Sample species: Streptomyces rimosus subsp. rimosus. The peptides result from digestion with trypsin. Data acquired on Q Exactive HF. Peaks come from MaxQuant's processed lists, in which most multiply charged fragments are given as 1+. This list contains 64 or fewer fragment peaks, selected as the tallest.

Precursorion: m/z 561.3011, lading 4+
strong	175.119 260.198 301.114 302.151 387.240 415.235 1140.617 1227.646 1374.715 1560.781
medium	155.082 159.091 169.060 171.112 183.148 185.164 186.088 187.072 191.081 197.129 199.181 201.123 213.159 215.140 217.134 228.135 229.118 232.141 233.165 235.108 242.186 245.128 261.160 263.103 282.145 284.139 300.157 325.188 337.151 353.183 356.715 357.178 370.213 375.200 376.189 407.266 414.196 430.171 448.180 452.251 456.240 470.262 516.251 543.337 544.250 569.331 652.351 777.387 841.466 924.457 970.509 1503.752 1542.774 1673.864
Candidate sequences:
1. EIGAVVLGEFSGIEEGQPVRR (near certain)
Elemental formula: C98H160N28O32; Calculated monoisotopic mass: 2241.1753 Da; Intensity explained: 40%; Bonds covered: 12 of 20; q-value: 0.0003; From protein: ATP synthase subunit alpha (atpA, A0ABY3Z0A8); Protein's organism: Streptomyces rimosus
Explained peaks:
y(1) 175.119
a(2) 215.140
internal GAV 228.135
b(3)-H2O 282.145
b(3) 300.157
internal QPV 325.188
b(4)-H2O 353.183
y(6)++ 356.715
b(5)-H2O 452.251
b(5) 470.262
b(6) 569.331
y(7) 841.466
y(8) 970.509
y(10) 1140.617
y(11) 1227.646
y(12) 1374.715
y(13) 1503.752
y(14)-H2O 1542.774
y(14) 1560.781
y(15) 1673.864